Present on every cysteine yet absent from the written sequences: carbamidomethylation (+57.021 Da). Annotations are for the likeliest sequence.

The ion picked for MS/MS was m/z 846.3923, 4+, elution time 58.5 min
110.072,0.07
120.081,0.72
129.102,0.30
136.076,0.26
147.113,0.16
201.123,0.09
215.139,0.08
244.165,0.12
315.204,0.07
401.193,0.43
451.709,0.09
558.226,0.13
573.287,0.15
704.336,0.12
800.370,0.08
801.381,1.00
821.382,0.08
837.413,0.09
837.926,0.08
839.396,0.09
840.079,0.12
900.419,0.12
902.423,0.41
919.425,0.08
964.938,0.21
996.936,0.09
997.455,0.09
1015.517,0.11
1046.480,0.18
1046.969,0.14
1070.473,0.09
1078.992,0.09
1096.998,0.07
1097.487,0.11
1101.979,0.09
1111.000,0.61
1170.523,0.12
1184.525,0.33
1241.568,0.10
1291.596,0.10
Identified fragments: F immonium (120.081), y1-H2O (129.102), Y immonium (136.076), y1 (147.113), a2 (201.123), LT internal (215.139), y2 (244.165), y3 (315.204), y7++ (401.193), y8++ (451.709), PMEEA internal (558.226), b5 (573.287), y6 (704.336), b14++ (800.370), y7 (801.381), b16++ (900.419), y8 (902.423), b17++ (964.938), y9 (1015.517), b18++ (1046.480), b19-H2O++ (1101.979), b19++ (1111.000), b20++ (1184.525), y22-H2O++ (1241.568), b22++ (1291.596)
Proposed peptides:
1) IDKTDYM(+15.99)VGSYGPRAEEYEFLTPMEEAPK 0.90
Precursor mass error: -0.6 ppm
Explained intensity: 81%
Cleavages seen: 13 of 28
Measured neutral mass: 3381.540 Da

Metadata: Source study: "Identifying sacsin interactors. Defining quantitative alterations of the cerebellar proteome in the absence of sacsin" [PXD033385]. Species in the dataset: Homo sapiens and Mus musculus. Experimental condition: strain: C57BL/6; material: cerebellum; genotype: Sacs knockout; extract: whole tissue lysate (8 M urea); method: Orbitrap Exploris 480. The digesting enzyme was trypsin. Fragmentation technique: HCD.